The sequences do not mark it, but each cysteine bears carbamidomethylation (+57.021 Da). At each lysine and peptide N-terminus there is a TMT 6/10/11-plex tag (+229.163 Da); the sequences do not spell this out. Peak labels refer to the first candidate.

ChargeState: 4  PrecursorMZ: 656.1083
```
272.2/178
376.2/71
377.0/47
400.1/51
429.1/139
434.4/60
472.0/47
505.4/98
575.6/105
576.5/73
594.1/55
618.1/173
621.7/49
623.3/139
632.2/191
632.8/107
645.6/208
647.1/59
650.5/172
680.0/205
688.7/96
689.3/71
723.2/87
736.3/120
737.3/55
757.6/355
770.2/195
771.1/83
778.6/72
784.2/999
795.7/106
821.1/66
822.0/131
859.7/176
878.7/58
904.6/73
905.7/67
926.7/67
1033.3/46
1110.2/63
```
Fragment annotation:
  272.2 y2 +PR
  575.6 y10²⁺
  632.2 y11²⁺ +I
  688.7 y12²⁺ +I
  757.6 y13²⁺ +H
  505.4 y13³⁺
  926.7 y16²⁺ +PLQ
  618.1 y16³⁺
  770.2 b5
  736.3 b11²⁺
  1033.3 b17²⁺
  784.2 b19³⁺ +RE
  623.3 b9²⁺ or y11-H2O²⁺
  680.0 b10²⁺ or y12-H2O²⁺
  771.1 b5 iso1
Top hit: QNPSNPLQHIIPGPNLDREPR
Estimated confidence: probable, 90%
Other possibilities: nothing close
PTMs: only the fixed ones | Calculated monoisotopic mass: 2620.4037 Da | Mass error: +0.2 ppm | Share of listed intensity explained: 59% | Bond coverage: 7 of 20 | Order not shown by the fragments: Q1-N5, P6-Q8, P12-D17, R18-E19, P20-R21

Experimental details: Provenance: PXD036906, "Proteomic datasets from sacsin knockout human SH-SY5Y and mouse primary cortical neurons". Sampled organism(s): Mus musculus. Cleavage enzyme: trypsin. Fragmentation used: CID. Fragment tolerance: 0.5 m/z.